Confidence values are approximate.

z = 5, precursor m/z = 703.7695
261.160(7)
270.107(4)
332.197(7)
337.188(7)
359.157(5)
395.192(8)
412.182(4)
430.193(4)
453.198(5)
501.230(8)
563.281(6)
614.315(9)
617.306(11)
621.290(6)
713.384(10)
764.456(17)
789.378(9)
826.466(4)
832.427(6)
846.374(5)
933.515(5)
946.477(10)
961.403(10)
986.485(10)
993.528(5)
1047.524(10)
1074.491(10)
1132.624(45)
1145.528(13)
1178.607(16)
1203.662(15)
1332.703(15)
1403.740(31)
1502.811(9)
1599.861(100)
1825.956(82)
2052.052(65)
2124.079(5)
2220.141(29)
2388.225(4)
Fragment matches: y7 at 764.456, y11 at 1132.624, y12 at 1203.662, y13 at 1332.703, y14 at 1403.740, y15 at 1502.811, y16 at 1599.861, y18 at 1825.956, y20 at 2052.052, y22 at 2220.141, y24 at 2388.225, b4 at 359.157, b5 at 430.193, b6 at 501.230, b7 at 614.315, b8 at 713.384, b9 at 826.466, b3-H2O at 270.107, b5-H2O at 412.182, int APAP at 337.188, int PAPE at 395.192, int PEPE at 453.198, int PAPAPE at 563.281, int PAPEPE at 621.290
Call: ASEAAAIVLETAPAPAPEPEPVAEAPAAEPAPARPR (very likely)
Calculated mass: 3513.8104 Da
Backbone bonds with an ion: 17 of 35
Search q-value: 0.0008
Protein: Ribonuclease E (rne, A0ABY3Z6B9)
Protein positions: 1119-1154
Organism: Streptomyces rimosus
Precursor neutral mass: 3513.811 Da
Stretches of unproven order: A1-A4, E10-A12, P13-A14, P15-A16, P17-E18, P19-E20, P26-E29, P30-R36

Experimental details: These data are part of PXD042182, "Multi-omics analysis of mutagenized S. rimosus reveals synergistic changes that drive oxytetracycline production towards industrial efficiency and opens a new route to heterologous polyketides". The biological material was derived from Streptomyces rimosus subsp. rimosus. Experimental condition: material: cells. Peptides were generated by digestion with trypsin. The spectra were recorded on Q Exactive HF. Processing: isotope clusters collapsed and converted to charge 1; other peaks left as measured.